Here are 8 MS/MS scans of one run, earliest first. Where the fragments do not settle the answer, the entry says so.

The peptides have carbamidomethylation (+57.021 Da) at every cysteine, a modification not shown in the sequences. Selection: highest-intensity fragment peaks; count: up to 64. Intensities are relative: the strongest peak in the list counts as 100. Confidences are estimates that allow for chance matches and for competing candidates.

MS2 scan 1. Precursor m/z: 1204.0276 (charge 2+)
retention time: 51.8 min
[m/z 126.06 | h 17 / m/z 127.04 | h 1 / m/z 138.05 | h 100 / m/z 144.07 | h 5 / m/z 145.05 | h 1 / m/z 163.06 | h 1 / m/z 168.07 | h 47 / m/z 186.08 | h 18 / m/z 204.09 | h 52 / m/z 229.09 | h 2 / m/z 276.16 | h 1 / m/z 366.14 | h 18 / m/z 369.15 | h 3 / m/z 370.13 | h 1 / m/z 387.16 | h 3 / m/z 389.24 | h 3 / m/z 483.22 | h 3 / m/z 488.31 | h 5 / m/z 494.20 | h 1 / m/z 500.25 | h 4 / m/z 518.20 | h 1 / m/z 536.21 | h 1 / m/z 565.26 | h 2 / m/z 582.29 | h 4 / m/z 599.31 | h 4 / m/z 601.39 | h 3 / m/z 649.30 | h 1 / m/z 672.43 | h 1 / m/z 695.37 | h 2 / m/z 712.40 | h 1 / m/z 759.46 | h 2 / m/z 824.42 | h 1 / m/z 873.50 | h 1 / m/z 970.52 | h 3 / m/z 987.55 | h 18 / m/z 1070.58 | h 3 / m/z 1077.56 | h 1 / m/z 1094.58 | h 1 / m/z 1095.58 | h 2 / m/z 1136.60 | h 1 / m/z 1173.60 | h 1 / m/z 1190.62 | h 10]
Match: N(HexNAc3Hex5)NSALVLEK
Chance of being right: 0.90
Calculated monoisotopic mass: 2406.0419 Da; Cleavages seen: 7 of 8; Organism: Mus musculus
Peak assignments:
[m/z 126.06 | h 17 | annotation unknown / m/z 127.04 | h 1 | annotation unknown / m/z 138.05 | h 100 | annotation HexNAc fragment oxonium / m/z 144.07 | h 5 | annotation HexNAc fragment oxonium / m/z 145.05 | h 1 | annotation unknown / m/z 163.06 | h 1 | annotation unknown / m/z 168.07 | h 47 | annotation HexNAc-2H2O oxonium / m/z 186.08 | h 18 | annotation HexNAc-H2O oxonium / m/z 204.09 | h 52 | annotation HexNAc oxonium / m/z 229.09 | h 2 | annotation b2 / m/z 276.16 | h 1 | annotation y2 / m/z 366.14 | h 18 | annotation HexHexNAc oxonium / m/z 369.15 | h 3 | annotation b4-H2O / m/z 370.13 | h 1 | annotation b4-NH3 / m/z 387.16 | h 3 | annotation b4 / m/z 389.24 | h 3 | annotation y3 / m/z 483.22 | h 3 | annotation b5-NH3 / m/z 488.31 | h 5 | annotation y4 / m/z 494.20 | h 1 | annotation unknown / m/z 500.25 | h 4 | annotation b5 / m/z 518.20 | h 1 | annotation unknown / m/z 536.21 | h 1 | annotation unknown / m/z 565.26 | h 2 | annotation unknown / m/z 582.29 | h 4 | annotation b6-NH3 / m/z 599.31 | h 4 | annotation b6 / m/z 601.39 | h 3 | annotation y5 / m/z 649.30 | h 1 | annotation unknown / m/z 672.43 | h 1 | annotation y6 / m/z 695.37 | h 2 | annotation b7-NH3 / m/z 712.40 | h 1 | annotation b7 / m/z 759.46 | h 2 | annotation y7 / m/z 824.42 | h 1 | annotation b8-NH3 / m/z 873.50 | h 1 | annotation y8 / m/z 970.52 | h 3 | annotation unknown / m/z 987.55 | h 18 | annotation Y0 / m/z 1070.58 | h 3 | annotation unknown / m/z 1077.56 | h 1 | annotation unknown / m/z 1094.58 | h 1 | annotation unknown / m/z 1095.58 | h 2 | annotation unknown / m/z 1136.60 | h 1 | annotation unknown / m/z 1173.60 | h 1 | annotation unknown / m/z 1190.62 | h 10 | annotation Y1]

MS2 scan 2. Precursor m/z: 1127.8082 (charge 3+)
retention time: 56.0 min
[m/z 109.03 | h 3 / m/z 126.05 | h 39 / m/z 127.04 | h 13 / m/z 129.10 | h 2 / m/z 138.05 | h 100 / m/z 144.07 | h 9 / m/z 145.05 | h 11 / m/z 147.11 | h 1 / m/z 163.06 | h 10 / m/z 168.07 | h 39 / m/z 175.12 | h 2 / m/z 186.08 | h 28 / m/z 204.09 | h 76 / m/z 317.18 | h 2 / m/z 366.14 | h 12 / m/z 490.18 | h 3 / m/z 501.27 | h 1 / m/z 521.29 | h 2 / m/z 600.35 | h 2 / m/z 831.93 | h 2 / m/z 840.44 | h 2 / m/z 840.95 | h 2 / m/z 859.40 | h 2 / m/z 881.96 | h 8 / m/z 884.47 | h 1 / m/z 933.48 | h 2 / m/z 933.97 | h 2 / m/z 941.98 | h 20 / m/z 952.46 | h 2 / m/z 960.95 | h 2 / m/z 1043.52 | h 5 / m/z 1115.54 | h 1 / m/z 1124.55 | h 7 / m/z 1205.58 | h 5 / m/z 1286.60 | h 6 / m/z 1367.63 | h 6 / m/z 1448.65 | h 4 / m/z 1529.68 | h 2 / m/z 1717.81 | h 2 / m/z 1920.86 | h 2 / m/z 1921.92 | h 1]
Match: KSDN(HexNAc5Hex4)GTYSCIASSSLK
Chance of being right: 0.90
Calculated monoisotopic mass: 3380.4070 Da; Cleavages seen: 4 of 15; Organism: Mus musculus
Peak assignments:
[m/z 109.03 | h 3 | annotation unknown / m/z 126.05 | h 39 | annotation unknown / m/z 127.04 | h 13 | annotation unknown / m/z 129.10 | h 2 | annotation y1-H2O / m/z 138.05 | h 100 | annotation HexNAc fragment oxonium / m/z 144.07 | h 9 | annotation HexNAc fragment oxonium / m/z 145.05 | h 11 | annotation unknown / m/z 147.11 | h 1 | annotation y1 / m/z 163.06 | h 10 | annotation unknown / m/z 168.07 | h 39 | annotation HexNAc-2H2O oxonium / m/z 175.12 | h 2 | annotation unknown / m/z 186.08 | h 28 | annotation HexNAc-H2O oxonium / m/z 204.09 | h 76 | annotation HexNAc oxonium / m/z 317.18 | h 2 | annotation unknown / m/z 366.14 | h 12 | annotation HexHexNAc oxonium / m/z 490.18 | h 3 | annotation unknown / m/z 501.27 | h 1 | annotation unknown / m/z 521.29 | h 2 | annotation y5 / m/z 600.35 | h 2 | annotation unknown / m/z 831.93 | h 2 | annotation unknown / m/z 840.44 | h 2 | annotation unknown / m/z 840.95 | h 2 | annotation unknown / m/z 859.40 | h 2 | annotation Y0 2+ / m/z 881.96 | h 8 | annotation unknown / m/z 884.47 | h 1 | annotation unknown / m/z 933.48 | h 2 | annotation unknown / m/z 933.97 | h 2 | annotation unknown / m/z 941.98 | h 20 | annotation unknown / m/z 952.46 | h 2 | annotation y9 / m/z 960.95 | h 2 | annotation Y1 2+ / m/z 1043.52 | h 5 | annotation unknown / m/z 1115.54 | h 1 | annotation y10 / m/z 1124.55 | h 7 | annotation unknown / m/z 1205.58 | h 5 | annotation unknown / m/z 1286.60 | h 6 | annotation unknown / m/z 1367.63 | h 6 | annotation unknown / m/z 1448.65 | h 4 | annotation unknown / m/z 1529.68 | h 2 | annotation unknown / m/z 1717.81 | h 2 | annotation Y0 / m/z 1920.86 | h 2 | annotation Y1 / m/z 1921.92 | h 1 | annotation unknown]

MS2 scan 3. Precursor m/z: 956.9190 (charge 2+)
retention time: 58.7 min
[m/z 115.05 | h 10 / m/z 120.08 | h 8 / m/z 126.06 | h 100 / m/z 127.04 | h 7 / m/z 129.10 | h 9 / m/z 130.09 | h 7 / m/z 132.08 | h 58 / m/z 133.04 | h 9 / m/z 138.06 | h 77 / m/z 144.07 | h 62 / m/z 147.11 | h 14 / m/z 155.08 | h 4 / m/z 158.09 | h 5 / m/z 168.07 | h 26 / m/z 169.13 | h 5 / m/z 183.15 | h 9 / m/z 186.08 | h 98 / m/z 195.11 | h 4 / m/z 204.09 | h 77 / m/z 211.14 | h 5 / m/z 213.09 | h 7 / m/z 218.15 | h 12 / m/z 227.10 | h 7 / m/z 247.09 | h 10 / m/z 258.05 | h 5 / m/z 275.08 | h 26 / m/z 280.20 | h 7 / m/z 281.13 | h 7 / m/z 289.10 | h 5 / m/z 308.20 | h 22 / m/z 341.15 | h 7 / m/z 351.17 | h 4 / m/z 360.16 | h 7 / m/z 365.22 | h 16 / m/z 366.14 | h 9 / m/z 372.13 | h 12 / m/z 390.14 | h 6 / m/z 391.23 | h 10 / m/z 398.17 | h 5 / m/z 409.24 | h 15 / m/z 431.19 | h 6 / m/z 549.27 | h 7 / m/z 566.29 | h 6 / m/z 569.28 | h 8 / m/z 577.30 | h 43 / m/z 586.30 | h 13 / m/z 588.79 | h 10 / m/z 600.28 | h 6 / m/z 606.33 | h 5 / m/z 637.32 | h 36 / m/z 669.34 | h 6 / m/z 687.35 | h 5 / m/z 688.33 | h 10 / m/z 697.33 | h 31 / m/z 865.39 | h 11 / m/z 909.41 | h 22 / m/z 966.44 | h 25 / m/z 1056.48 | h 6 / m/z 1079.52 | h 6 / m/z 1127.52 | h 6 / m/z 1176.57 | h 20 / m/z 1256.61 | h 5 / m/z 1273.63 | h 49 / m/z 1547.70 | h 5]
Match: NCPPIT(O-HexNAc1Hex1)CQPDFAK
Chance of being right: 0.90
Calculated monoisotopic mass: 1911.8230 Da; Cleavages seen: 9 of 12; Organism: Mus musculus
Peak assignments:
[m/z 115.05 | h 10 | annotation unknown / m/z 120.08 | h 8 | annotation immonium F / m/z 126.06 | h 100 | annotation unknown / m/z 127.04 | h 7 | annotation unknown / m/z 129.10 | h 9 | annotation y1-H2O / m/z 130.09 | h 7 | annotation y1-NH3 / m/z 132.08 | h 58 | annotation unknown / m/z 133.04 | h 9 | annotation immonium C(cam) / m/z 138.06 | h 77 | annotation HexNAc fragment oxonium / m/z 144.07 | h 62 | annotation HexNAc fragment oxonium / m/z 147.11 | h 14 | annotation y1 / m/z 155.08 | h 4 | annotation unknown / m/z 158.09 | h 5 | annotation unknown / m/z 168.07 | h 26 | annotation HexNAc-2H2O oxonium / m/z 169.13 | h 5 | annotation unknown / m/z 183.15 | h 9 | annotation PI-CO internal / m/z 186.08 | h 98 | annotation HexNAc-H2O oxonium / m/z 195.11 | h 4 | annotation PP internal / m/z 204.09 | h 77 | annotation HexNAc oxonium / m/z 211.14 | h 5 | annotation PI internal / m/z 213.09 | h 7 | annotation PD internal / m/z 218.15 | h 12 | annotation y2 / m/z 227.10 | h 7 | annotation unknown / m/z 247.09 | h 10 | annotation a2 / m/z 258.05 | h 5 | annotation b2-NH3 / m/z 275.08 | h 26 | annotation b2 / m/z 280.20 | h 7 | annotation unknown / m/z 281.13 | h 7 | annotation unknown / m/z 289.10 | h 5 | annotation CQ internal / m/z 308.20 | h 22 | annotation PPI internal / m/z 341.15 | h 7 | annotation QPD internal / m/z 351.17 | h 4 | annotation unknown / m/z 360.16 | h 7 | annotation PDF internal / m/z 365.22 | h 16 | annotation y3 / m/z 366.14 | h 9 | annotation HexHexNAc oxonium / m/z 372.13 | h 12 | annotation b3 / m/z 390.14 | h 6 | annotation TCQ internal / m/z 391.23 | h 10 | annotation unknown / m/z 398.17 | h 5 | annotation unknown / m/z 409.24 | h 15 | annotation PPIT internal / m/z 431.19 | h 6 | annotation PDFA internal / m/z 549.27 | h 7 | annotation unknown / m/z 566.29 | h 6 | annotation unknown / m/z 569.28 | h 8 | annotation PPITC internal / m/z 577.30 | h 43 | annotation y5 / m/z 586.30 | h 13 | annotation unknown / m/z 588.79 | h 10 | annotation y10 2+ / m/z 600.28 | h 6 | annotation PITCQ internal / m/z 606.33 | h 5 | annotation unknown / m/z 637.32 | h 36 | annotation y11 2+ / m/z 669.34 | h 6 | annotation unknown / m/z 687.35 | h 5 | annotation y6-H2O / m/z 688.33 | h 10 | annotation y6-NH3 / m/z 697.33 | h 31 | annotation PPITCQ internal / m/z 865.39 | h 11 | annotation y7 / m/z 909.41 | h 22 | annotation unknown / m/z 966.44 | h 25 | annotation y8 / m/z 1056.48 | h 6 | annotation unknown / m/z 1079.52 | h 6 | annotation y9 / m/z 1127.52 | h 6 | annotation unknown / m/z 1176.57 | h 20 | annotation y10 / m/z 1256.61 | h 5 | annotation unknown / m/z 1273.63 | h 49 | annotation y11 / m/z 1547.70 | h 5 | annotation Y0]

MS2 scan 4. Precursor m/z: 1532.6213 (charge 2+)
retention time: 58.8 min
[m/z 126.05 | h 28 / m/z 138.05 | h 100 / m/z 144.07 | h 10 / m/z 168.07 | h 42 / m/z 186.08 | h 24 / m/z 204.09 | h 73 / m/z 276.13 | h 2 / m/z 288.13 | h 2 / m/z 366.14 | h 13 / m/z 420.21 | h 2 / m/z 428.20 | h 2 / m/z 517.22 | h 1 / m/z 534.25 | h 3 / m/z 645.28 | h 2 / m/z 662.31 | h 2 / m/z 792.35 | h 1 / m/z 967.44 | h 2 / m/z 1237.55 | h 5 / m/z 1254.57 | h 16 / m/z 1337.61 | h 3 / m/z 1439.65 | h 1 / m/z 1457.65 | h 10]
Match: TWSAFQNGTDK plus an N-glycan near 1810 Da; its composition is open
Chance of being right: 0.90
Peak assignments:
[m/z 126.05 | h 28 | annotation unknown / m/z 138.05 | h 100 | annotation HexNAc fragment oxonium / m/z 144.07 | h 10 | annotation HexNAc fragment oxonium / m/z 168.07 | h 42 | annotation HexNAc-2H2O oxonium / m/z 186.08 | h 24 | annotation HexNAc-H2O oxonium / m/z 204.09 | h 73 | annotation HexNAc oxonium / m/z 276.13 | h 2 | annotation FQ internal / m/z 288.13 | h 2 | annotation b2 / m/z 366.14 | h 13 | annotation HexHexNAc oxonium / m/z 420.21 | h 2 | annotation y4 / m/z 428.20 | h 2 | annotation b4-H2O / m/z 517.22 | h 1 | annotation y5-NH3 / m/z 534.25 | h 3 | annotation y5 / m/z 645.28 | h 2 | annotation y6-NH3 / m/z 662.31 | h 2 | annotation y6 / m/z 792.35 | h 1 | annotation y7-NH3 / m/z 967.44 | h 2 | annotation y9 / m/z 1237.55 | h 5 | annotation unknown / m/z 1254.57 | h 16 | annotation Y0 / m/z 1337.61 | h 3 | annotation unknown / m/z 1439.65 | h 1 | annotation unknown / m/z 1457.65 | h 10 | annotation Y1]

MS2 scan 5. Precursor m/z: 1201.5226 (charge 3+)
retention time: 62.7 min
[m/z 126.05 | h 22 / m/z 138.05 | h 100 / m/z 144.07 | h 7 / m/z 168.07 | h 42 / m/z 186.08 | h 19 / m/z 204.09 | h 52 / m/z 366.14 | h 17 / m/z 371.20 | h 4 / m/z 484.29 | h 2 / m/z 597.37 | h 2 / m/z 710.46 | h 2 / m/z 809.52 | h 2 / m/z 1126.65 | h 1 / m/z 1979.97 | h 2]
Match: unknown

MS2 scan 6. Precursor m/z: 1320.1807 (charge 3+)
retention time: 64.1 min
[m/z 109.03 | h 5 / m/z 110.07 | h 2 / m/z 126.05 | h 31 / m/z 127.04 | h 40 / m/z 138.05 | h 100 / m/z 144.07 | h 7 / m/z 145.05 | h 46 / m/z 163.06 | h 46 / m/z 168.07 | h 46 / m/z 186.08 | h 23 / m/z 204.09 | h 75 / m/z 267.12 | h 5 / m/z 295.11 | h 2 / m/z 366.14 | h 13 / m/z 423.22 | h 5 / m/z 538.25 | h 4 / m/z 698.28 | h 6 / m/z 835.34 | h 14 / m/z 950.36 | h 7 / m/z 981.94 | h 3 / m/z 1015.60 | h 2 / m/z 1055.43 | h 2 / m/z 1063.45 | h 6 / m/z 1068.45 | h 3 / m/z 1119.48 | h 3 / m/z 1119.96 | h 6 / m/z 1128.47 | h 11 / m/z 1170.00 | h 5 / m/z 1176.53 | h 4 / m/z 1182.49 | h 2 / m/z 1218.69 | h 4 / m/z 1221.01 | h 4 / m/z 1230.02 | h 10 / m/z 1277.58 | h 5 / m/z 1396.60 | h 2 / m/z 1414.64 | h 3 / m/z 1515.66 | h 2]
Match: MYN(HexNAc2Hex8)CTATHTLLDHCDFEK
Chance of being right: 0.90
Calculated monoisotopic mass: 3957.5259 Da; Cleavages seen: 11 of 17; Organism: Mus musculus
Peak assignments:
[m/z 109.03 | h 5 | annotation unknown / m/z 110.07 | h 2 | annotation immonium H / m/z 126.05 | h 31 | annotation unknown / m/z 127.04 | h 40 | annotation unknown / m/z 138.05 | h 100 | annotation HexNAc fragment oxonium / m/z 144.07 | h 7 | annotation HexNAc fragment oxonium / m/z 145.05 | h 46 | annotation unknown / m/z 163.06 | h 46 | annotation unknown / m/z 168.07 | h 46 | annotation HexNAc-2H2O oxonium / m/z 186.08 | h 23 | annotation HexNAc-H2O oxonium / m/z 204.09 | h 75 | annotation HexNAc oxonium / m/z 267.12 | h 5 | annotation a2 / m/z 295.11 | h 2 | annotation b2 / m/z 366.14 | h 13 | annotation HexHexNAc oxonium / m/z 423.22 | h 5 | annotation y3 / m/z 538.25 | h 4 | annotation y4 / m/z 698.28 | h 6 | annotation y5 / m/z 835.34 | h 14 | annotation y6 / m/z 950.36 | h 7 | annotation y7 / m/z 981.94 | h 3 | annotation unknown / m/z 1015.60 | h 2 | annotation unknown / m/z 1055.43 | h 2 | annotation b17 2+ / m/z 1063.45 | h 6 | annotation y8 / m/z 1068.45 | h 3 | annotation unknown / m/z 1119.48 | h 3 | annotation unknown / m/z 1119.96 | h 6 | annotation unknown / m/z 1128.47 | h 11 | annotation Y0 2+ / m/z 1170.00 | h 5 | annotation unknown / m/z 1176.53 | h 4 | annotation y9 / m/z 1182.49 | h 2 | annotation unknown / m/z 1218.69 | h 4 | annotation unknown / m/z 1221.01 | h 4 | annotation unknown / m/z 1230.02 | h 10 | annotation Y1 2+ / m/z 1277.58 | h 5 | annotation y10 / m/z 1396.60 | h 2 | annotation unknown / m/z 1414.64 | h 3 | annotation y11 / m/z 1515.66 | h 2 | annotation unknown]

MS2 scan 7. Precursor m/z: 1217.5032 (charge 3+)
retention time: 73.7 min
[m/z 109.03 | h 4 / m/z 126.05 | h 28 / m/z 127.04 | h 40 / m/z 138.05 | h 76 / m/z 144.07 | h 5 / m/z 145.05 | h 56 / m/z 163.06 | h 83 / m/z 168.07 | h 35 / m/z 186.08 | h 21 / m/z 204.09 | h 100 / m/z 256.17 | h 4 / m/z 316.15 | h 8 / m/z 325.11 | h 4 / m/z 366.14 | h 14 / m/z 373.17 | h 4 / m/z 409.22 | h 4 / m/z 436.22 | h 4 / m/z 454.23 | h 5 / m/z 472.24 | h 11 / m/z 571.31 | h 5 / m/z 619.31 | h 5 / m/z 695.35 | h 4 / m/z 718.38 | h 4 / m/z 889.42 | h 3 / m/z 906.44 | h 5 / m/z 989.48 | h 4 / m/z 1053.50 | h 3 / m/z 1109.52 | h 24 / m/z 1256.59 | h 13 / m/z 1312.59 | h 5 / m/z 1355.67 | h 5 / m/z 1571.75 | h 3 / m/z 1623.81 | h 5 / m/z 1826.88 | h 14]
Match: VGVTDVFPN(HexNAc2Hex10)GTQFSR
Chance of being right: 0.90
Calculated monoisotopic mass: 3649.4923 Da; Cleavages seen: 6 of 14; Organism: Mus musculus
Peak assignments:
[m/z 109.03 | h 4 | annotation unknown / m/z 126.05 | h 28 | annotation unknown / m/z 127.04 | h 40 | annotation unknown / m/z 138.05 | h 76 | annotation HexNAc fragment oxonium / m/z 144.07 | h 5 | annotation HexNAc fragment oxonium / m/z 145.05 | h 56 | annotation unknown / m/z 163.06 | h 83 | annotation unknown / m/z 168.07 | h 35 | annotation HexNAc-2H2O oxonium / m/z 186.08 | h 21 | annotation HexNAc-H2O oxonium / m/z 204.09 | h 100 | annotation HexNAc oxonium / m/z 256.17 | h 4 | annotation b3 / m/z 316.15 | h 8 | annotation VTD internal / m/z 325.11 | h 4 | annotation unknown / m/z 366.14 | h 14 | annotation HexHexNAc oxonium / m/z 373.17 | h 4 | annotation GVTD internal / m/z 409.22 | h 4 | annotation y3 / m/z 436.22 | h 4 | annotation unknown / m/z 454.23 | h 5 | annotation b5-H2O / m/z 472.24 | h 11 | annotation b5 / m/z 571.31 | h 5 | annotation b6 / m/z 619.31 | h 5 | annotation unknown / m/z 695.35 | h 4 | annotation y6 / m/z 718.38 | h 4 | annotation b7 / m/z 889.42 | h 3 | annotation y8-NH3 / m/z 906.44 | h 5 | annotation y8 / m/z 989.48 | h 4 | annotation unknown / m/z 1053.50 | h 3 | annotation y9 / m/z 1109.52 | h 24 | annotation unknown / m/z 1256.59 | h 13 | annotation unknown / m/z 1312.59 | h 5 | annotation unknown / m/z 1355.67 | h 5 | annotation unknown / m/z 1571.75 | h 3 | annotation unknown / m/z 1623.81 | h 5 | annotation Y0 / m/z 1826.88 | h 14 | annotation Y1]

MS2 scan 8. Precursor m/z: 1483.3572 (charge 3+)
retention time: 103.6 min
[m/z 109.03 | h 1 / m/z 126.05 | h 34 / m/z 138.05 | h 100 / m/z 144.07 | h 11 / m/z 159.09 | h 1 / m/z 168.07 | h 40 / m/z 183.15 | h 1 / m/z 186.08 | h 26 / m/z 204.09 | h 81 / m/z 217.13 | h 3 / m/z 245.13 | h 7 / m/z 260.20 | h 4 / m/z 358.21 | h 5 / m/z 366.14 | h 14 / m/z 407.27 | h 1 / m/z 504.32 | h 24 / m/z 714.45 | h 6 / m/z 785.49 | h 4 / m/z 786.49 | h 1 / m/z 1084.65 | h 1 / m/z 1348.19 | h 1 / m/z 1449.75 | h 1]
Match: SNVTRPSEFNYIWIAPIPFLK, glycosylated (about 1956 Da of glycan, composition uncertain)
Chance of being right: 0.90
Peak assignments:
[m/z 109.03 | h 1 | annotation unknown / m/z 126.05 | h 34 | annotation unknown / m/z 138.05 | h 100 | annotation HexNAc fragment oxonium / m/z 144.07 | h 11 | annotation HexNAc fragment oxonium / m/z 159.09 | h 1 | annotation immonium W / m/z 168.07 | h 40 | annotation HexNAc-2H2O oxonium / m/z 183.15 | h 1 | annotation unknown / m/z 186.08 | h 26 | annotation HexNAc-H2O oxonium / m/z 204.09 | h 81 | annotation HexNAc oxonium / m/z 217.13 | h 3 | annotation PF-CO internal / m/z 245.13 | h 7 | annotation PF internal / m/z 260.20 | h 4 | annotation y2 / m/z 358.21 | h 5 | annotation IPF internal / m/z 366.14 | h 14 | annotation HexHexNAc oxonium / m/z 407.27 | h 1 | annotation y3 / m/z 504.32 | h 24 | annotation y4 / m/z 714.45 | h 6 | annotation y6 / m/z 785.49 | h 4 | annotation y7 / m/z 786.49 | h 1 | annotation unknown / m/z 1084.65 | h 1 | annotation y9 / m/z 1348.19 | h 1 | annotation Y1 2+ / m/z 1449.75 | h 1 | annotation Y2 2+]

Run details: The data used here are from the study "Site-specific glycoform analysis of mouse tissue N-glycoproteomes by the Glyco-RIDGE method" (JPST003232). The material is from Mus musculus. The sample: material: kidney. Digestion protease: trypsin. Acquisition instrument: LTQ Orbitrap Velos.